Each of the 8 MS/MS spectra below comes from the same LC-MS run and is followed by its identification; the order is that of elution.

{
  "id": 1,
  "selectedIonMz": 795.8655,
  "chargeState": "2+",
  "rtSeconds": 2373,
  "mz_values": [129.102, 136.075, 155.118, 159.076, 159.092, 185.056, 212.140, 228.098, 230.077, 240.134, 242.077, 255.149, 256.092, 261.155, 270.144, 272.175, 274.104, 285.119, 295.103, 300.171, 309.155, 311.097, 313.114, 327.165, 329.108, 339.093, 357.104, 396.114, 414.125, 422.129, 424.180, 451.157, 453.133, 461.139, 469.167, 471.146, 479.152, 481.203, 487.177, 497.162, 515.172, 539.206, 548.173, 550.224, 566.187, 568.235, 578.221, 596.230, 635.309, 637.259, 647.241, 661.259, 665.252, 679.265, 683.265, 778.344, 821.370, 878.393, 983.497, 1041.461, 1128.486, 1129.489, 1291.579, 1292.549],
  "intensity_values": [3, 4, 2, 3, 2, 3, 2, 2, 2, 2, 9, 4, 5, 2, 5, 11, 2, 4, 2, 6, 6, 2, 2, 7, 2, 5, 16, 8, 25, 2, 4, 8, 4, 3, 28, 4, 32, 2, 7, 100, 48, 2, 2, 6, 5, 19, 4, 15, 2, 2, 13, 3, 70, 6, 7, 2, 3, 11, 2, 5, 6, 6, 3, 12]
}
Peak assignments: 635.309 -> y6, 821.370 -> y8 +GE, 878.393 -> y9 +G, 1041.461 -> y10 +Y, 1128.486 -> y11 +S, 300.171 -> b2 +WL, 272.175 -> a2, 136.075 -> Y immonium, 159.092 -> W immonium, 1129.489 -> y11 13C
Possible identities:
- WLYSYGGESQSSAR	high, 90%
Precursor neutral mass: 1589.716 Da

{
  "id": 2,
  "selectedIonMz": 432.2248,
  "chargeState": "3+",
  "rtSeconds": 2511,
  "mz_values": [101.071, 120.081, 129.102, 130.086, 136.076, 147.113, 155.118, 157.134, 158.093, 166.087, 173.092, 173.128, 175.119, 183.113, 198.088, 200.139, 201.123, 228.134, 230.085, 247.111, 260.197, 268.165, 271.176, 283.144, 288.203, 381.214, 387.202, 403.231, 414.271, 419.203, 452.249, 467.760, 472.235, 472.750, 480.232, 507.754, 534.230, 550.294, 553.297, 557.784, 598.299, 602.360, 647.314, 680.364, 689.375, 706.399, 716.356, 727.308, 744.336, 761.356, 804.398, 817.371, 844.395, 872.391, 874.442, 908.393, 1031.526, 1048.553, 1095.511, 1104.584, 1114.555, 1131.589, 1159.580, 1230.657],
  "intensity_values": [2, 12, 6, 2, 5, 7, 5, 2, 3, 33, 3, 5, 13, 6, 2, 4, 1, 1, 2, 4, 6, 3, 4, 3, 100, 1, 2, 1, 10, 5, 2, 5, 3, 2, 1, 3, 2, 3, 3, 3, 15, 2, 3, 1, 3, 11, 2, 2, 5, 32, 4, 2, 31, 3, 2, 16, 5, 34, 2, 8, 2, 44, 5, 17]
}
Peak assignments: 175.119 -> y1 +R, 288.203 -> y2 +L, 403.231 -> y3 +D, 550.294 -> y4 +F, 706.399 -> y5 +R, 467.760 -> y7(2+) +LD, 1048.553 -> y8 +N, 598.299 -> y9(2+) +M[Oxidation], 247.111 -> b2 +VM[Oxidation], 158.093 -> y1-NH3, 271.176 -> y2-NH3, 689.375 -> y5-NH3, 804.398 -> y6-NH3, 1031.526 -> y8-NH3, 1131.589 -> y9-CH4SO, 183.113 -> b2-CH4SO, 200.139 -> NL-CO internal, 228.134 -> NL internal, 419.203 -> DRF internal, 534.230 -> DRFD internal, 120.081 -> F immonium
Possible identities:
- VM[Oxidation]NLDRFDLR	very high, 99%
Precursor neutral mass: 1293.653 Da

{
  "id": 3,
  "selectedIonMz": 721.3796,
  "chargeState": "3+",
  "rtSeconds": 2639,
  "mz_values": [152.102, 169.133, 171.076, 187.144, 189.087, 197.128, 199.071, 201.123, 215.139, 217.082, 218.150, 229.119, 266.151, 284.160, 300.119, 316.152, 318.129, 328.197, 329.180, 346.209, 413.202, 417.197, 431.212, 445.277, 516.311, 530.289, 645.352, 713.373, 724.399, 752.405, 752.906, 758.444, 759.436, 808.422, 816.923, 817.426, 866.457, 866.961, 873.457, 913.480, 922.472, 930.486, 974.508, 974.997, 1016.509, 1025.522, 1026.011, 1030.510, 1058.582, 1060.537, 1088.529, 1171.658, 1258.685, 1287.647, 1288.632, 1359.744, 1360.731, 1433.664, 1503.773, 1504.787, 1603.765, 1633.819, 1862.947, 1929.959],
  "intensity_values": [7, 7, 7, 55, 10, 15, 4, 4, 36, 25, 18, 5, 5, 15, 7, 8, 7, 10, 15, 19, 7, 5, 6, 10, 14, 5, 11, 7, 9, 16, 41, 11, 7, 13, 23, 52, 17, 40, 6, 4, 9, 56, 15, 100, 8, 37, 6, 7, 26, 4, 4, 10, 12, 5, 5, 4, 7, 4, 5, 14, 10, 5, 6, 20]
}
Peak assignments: 218.150 -> y2 +AK, 346.209 -> y3 +Q, 445.277 -> y4 +V, 516.311 -> y5 +A, 645.352 -> y6 +E, 758.444 -> y7 +L, 873.457 -> y8 +D, 930.486 -> y9 +G, 1058.582 -> y10 +K, 1171.658 -> y11 +L, 1258.685 -> y12 +S, 1359.744 -> y13 +T, 1503.773 -> y15 +GS, 752.405 -> y15(2+), 816.923 -> y16(2+) +E, 866.457 -> y17(2+) +V, 974.508 -> y19(2+) +SE, 215.139 -> b2 +LT, 431.212 -> b4 +SE, 530.289 -> b5 +V, 201.123 -> y2-NH3, 328.197 -> y3-H2O, 329.180 -> y3-NH3, 913.480 -> y9-NH3, 808.422 -> y16-NH3(2+), 922.472 -> y18-NH3(2+), 1929.959 -> y19-H2O, 1016.509 -> y20-NH3(2+), 197.128 -> b2-H2O, 284.160 -> b3-H2O, 413.202 -> b4-H2O, 187.144 -> a2, 171.076 -> TS-H2O internal, 189.087 -> TS internal, 199.071 -> SE-H2O internal, 217.082 -> SE internal, 229.119 -> EV internal, 300.119 -> TSE-H2O internal, 316.152 -> SEV internal, 318.129 -> TSE internal, 417.197 -> TSEV internal
Possible identities:
- LTSEVEGSTSLKGDLEAVQAK	very high, 99%
Precursor neutral mass: 2161.117 Da

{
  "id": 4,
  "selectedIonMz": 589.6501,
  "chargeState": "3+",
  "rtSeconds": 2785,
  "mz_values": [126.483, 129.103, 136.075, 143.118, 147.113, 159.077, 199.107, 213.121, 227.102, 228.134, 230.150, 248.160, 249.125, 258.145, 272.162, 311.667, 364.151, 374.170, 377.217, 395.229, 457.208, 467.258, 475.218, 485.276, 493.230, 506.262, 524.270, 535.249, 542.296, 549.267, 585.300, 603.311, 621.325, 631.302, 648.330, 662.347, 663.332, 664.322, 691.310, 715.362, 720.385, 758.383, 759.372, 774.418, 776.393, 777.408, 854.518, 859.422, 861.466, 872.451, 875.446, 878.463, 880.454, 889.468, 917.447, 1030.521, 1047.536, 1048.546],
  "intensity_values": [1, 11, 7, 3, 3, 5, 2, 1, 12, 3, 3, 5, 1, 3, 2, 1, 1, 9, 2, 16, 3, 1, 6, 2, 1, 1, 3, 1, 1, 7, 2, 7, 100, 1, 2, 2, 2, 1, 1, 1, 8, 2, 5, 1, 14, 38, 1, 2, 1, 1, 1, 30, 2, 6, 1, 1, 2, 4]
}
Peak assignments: 147.113 -> y1 +K, 248.160 -> y2 +T, 395.229 -> y3 +F, 524.270 -> y4 +E, 621.325 -> y5 +P, 720.385 -> y6 +V, 777.408 -> y7 +G, 878.463 -> y8 +T, 228.134 -> b2 +LN, 485.276 -> b4 +KE, 648.330 -> b5 +Y, 776.393 -> b7 +AG, 889.468 -> b8 +I, 1047.536 -> b10 +TG, 129.103 -> y1-H2O, 230.150 -> y2-H2O, 377.217 -> y3-H2O, 506.262 -> y4-H2O, 603.311 -> y5-H2O, 467.258 -> b4-H2O, 631.302 -> b5-NH3, 758.383 -> b7-H2O, 759.372 -> b7-NH3, 872.451 -> b8-NH3, 1030.521 -> b10-NH3, 159.077 -> TG internal, 199.107 -> PE-CO internal, 227.102 -> PE internal, 249.125 -> FT internal, 258.145 -> KE internal, 272.162 -> GIT internal, 364.151 -> EYA internal, 374.170 -> PEF internal, 475.218 -> PEFT internal, 535.249 -> NKEY internal, 136.075 -> Y immonium
Possible identities:
- LNKEYAGITGVPEFTK	very high, 99%
Precursor neutral mass: 1765.928 Da

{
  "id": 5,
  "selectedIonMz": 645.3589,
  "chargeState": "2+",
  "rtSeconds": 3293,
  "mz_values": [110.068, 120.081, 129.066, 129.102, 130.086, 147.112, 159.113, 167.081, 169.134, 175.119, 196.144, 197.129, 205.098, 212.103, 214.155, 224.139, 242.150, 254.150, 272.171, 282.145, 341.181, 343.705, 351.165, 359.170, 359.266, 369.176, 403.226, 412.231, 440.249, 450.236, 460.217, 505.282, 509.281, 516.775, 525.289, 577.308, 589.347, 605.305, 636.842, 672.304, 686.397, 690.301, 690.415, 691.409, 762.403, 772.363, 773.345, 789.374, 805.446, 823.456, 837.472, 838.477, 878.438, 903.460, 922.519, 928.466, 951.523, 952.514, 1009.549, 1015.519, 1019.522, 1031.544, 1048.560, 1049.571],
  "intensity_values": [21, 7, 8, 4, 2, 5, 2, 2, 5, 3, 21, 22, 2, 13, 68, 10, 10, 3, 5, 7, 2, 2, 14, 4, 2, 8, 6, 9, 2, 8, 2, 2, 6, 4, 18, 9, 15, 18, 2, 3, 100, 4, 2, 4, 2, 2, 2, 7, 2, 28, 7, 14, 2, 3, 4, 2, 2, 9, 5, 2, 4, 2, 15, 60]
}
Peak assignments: 147.112 -> y1 +K, 359.266 -> y3 +VI, 589.347 -> y5 +TE, 690.415 -> y6 +T, 837.472 -> y7 +F, 951.523 -> y8 +N, 1048.560 -> y9 +P, 242.150 -> b2 +QI, 129.102 -> y1-H2O, 130.086 -> y1-NH3, 1031.544 -> y9-NH3, 224.139 -> b2-H2O, 214.155 -> a2, 636.842 -> precursor-NH3(2+), 359.170 -> PNF internal, 460.217 -> PNFT internal, 120.081 -> F immonium
Possible identities:
- QIPNFTTEVIK	very high, 99%
Precursor neutral mass: 1288.703 Da

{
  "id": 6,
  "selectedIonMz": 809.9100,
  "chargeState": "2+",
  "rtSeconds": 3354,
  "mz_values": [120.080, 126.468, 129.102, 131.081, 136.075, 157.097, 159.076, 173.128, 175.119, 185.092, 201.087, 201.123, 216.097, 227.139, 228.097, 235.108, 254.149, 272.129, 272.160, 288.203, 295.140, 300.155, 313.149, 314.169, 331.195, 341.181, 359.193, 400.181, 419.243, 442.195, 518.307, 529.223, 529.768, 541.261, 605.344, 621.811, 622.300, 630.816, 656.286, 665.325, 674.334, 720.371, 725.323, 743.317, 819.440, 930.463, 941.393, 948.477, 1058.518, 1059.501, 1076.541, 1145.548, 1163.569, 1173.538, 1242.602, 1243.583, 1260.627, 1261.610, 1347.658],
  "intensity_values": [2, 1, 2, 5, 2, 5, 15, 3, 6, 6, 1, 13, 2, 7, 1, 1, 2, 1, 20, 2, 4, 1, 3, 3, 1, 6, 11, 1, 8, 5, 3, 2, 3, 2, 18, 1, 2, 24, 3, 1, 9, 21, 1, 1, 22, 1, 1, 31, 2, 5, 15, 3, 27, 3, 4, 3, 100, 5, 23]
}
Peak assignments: 175.119 -> y1 +R, 288.203 -> y2 +L, 419.243 -> y3 +M, 518.307 -> y4 +V, 605.344 -> y5 +S, 720.371 -> y6 +D, 819.440 -> y7 +V, 948.477 -> y8 +E, 1076.541 -> y9 +Q, 1163.569 -> y10 +S, 1260.627 -> y11 +P, 630.816 -> y11(2+), 1347.658 -> y12 +S, 674.334 -> y12(2+), 159.076 -> b2 +SA, 272.160 -> b3 +L, 359.193 -> b4 +S, 930.463 -> y8-H2O, 529.768 -> y9-H2O(2+), 621.811 -> y11-H2O(2+), 622.300 -> y11-NH3(2+), 665.325 -> y12-H2O(2+), 254.149 -> b3-H2O, 341.181 -> b4-H2O, 131.081 -> a2, 331.195 -> a4, 157.097 -> SP-CO internal, 173.128 -> LS-CO internal, 185.092 -> SP internal, 201.123 -> LS internal, 216.097 -> SQ internal, 295.140 -> PSQ-H2O internal, 313.149 -> PSQ internal, 400.181 -> SPSQ internal, 442.195 -> PSQE internal, 541.261 -> PSQEV internal, 656.286 -> PSQEVD internal
Possible identities:
- SALSPSQEVDSVMLR	very high, 99%
Precursor neutral mass: 1617.805 Da

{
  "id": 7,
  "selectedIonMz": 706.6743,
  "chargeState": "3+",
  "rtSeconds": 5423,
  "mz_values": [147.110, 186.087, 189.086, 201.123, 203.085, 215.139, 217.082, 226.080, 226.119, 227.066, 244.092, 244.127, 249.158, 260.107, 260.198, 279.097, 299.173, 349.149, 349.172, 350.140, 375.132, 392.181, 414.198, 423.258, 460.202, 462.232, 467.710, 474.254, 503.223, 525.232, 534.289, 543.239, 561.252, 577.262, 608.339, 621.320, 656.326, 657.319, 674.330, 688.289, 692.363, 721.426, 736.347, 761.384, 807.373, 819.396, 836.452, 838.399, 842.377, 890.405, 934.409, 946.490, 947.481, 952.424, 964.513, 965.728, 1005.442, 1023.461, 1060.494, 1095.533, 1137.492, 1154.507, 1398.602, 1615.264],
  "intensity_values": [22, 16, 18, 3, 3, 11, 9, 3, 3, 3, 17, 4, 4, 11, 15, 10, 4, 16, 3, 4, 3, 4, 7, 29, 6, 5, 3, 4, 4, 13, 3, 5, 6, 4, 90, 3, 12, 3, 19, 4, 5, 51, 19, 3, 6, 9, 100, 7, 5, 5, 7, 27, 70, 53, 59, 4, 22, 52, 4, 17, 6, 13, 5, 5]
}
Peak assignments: 260.198 -> y2 +LK, 423.258 -> y3 +Y, 608.339 -> y5 +GQ, 721.426 -> y6 +I, 836.452 -> y7 +D, 964.513 -> y8 +Q, 1095.533 -> y9 +M, 217.082 -> b2 +DT, 460.202 -> b4 +DK, 561.252 -> b5 +T, 674.330 -> b6 +L, 952.424 -> b8 +YD, 1023.461 -> b9 +A, 1154.507 -> b10 +M, 534.289 -> y4-NH3, 946.490 -> y8-H2O, 947.481 -> y8-NH3, 474.254 -> y8-NH3(2+), 543.239 -> b5-H2O, 656.326 -> b6-H2O, 657.319 -> b6-NH3, 819.396 -> b7-H2O, 934.409 -> b8-H2O, 467.710 -> b8-H2O(2+), 1005.442 -> b9-H2O, 503.223 -> b9-H2O(2+), 1137.492 -> b10-NH3, 189.086 -> a2, 186.087 -> GQ internal, 203.085 -> AM internal, 215.139 -> TL internal, 244.092 -> QD internal, 244.127 -> DK internal, 260.107 -> MQ internal, 279.097 -> YD internal, 299.173 -> IGQ internal, 349.149 -> GQY internal, 375.132 -> MQD internal, 392.181 -> LYD internal, 414.198 -> QDIG internal, 462.232 -> IGQY internal
Possible identities:
- DTDKTLYDAMQDIGQYLK	very high, 99%
Precursor neutral mass: 2117.001 Da

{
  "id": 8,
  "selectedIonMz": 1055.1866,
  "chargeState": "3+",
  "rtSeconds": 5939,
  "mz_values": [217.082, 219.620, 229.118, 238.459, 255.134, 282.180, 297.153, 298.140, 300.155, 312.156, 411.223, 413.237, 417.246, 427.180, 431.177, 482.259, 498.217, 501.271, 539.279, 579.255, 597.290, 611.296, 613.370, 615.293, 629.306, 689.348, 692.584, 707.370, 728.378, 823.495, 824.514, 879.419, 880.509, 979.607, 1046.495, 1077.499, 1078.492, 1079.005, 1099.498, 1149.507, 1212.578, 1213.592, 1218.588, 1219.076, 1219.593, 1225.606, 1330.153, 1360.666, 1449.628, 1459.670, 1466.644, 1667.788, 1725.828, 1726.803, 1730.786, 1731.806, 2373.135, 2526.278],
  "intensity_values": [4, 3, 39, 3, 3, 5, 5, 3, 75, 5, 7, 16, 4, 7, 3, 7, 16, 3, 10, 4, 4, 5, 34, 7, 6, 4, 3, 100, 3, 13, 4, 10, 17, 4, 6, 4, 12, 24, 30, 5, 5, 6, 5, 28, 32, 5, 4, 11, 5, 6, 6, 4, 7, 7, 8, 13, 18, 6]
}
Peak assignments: 411.223 -> y3 +TYK, 482.259 -> y4 +A, 539.279 -> y5 +G, 707.370 -> y7 +PA, 879.419 -> y9 +GD, 1099.498 -> y11 +GY, 1212.578 -> y12 +L, 1218.588 -> y22(2+), 229.118 -> b2 +DL, 300.155 -> b3 +A, 413.237 -> b4 +L, 629.306 -> b6 +SE, 728.378 -> b7 +V, 297.153 -> y6-NH3(2+), 611.296 -> b6-H2O, 217.082 -> SE internal, 282.180 -> PLA internal, 417.246 -> VFLG internal, 431.177 -> PWM[Oxidation] internal, 1213.592 -> y12 13C
Possible identities:
- DLALSEVPLAPWM[Oxidation]HEVFLGYGDPAGATYK	high, 90%
Precursor neutral mass: 3162.538 Da

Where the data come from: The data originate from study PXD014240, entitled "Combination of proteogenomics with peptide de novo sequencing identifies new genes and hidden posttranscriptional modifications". The material is from Sordaria macrospora. The sample: strain: R19027 (wild type); genotype: wild type; genome: PRJNA391581; material: mycelium; time: 7 days; medium: BMM liquid medium; method: trypsin digestion, pH 8. Cleaved with trypsin.